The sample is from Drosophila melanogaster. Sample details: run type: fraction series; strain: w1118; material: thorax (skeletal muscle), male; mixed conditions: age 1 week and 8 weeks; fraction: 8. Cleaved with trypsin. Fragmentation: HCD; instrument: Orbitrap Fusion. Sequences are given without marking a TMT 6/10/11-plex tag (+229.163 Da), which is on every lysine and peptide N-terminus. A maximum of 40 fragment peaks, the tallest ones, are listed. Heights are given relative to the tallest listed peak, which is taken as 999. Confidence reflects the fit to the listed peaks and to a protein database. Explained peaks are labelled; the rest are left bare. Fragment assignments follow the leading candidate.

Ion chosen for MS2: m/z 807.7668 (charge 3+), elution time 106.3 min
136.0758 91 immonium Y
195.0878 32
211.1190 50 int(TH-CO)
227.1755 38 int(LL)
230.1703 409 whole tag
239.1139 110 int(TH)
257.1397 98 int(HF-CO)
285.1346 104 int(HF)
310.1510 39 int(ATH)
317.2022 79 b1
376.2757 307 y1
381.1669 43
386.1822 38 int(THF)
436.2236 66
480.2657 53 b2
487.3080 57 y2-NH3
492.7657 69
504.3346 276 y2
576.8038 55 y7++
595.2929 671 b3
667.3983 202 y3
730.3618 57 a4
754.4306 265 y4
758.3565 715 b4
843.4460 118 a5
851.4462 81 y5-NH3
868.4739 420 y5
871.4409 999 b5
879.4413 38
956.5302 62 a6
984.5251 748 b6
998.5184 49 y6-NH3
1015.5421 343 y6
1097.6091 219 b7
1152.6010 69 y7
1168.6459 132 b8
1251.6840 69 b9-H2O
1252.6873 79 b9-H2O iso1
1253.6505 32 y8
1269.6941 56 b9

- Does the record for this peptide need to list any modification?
  The answer is no.

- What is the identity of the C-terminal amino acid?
  Lysine, i.e. K.

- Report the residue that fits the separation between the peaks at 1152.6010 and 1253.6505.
  They sit 101.0495 apart, and that matches threonine (T) (residue mass 101.0477).

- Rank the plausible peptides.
  SYDYLLLATHFNSYQK (99%)

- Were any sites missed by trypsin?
  No missed sites.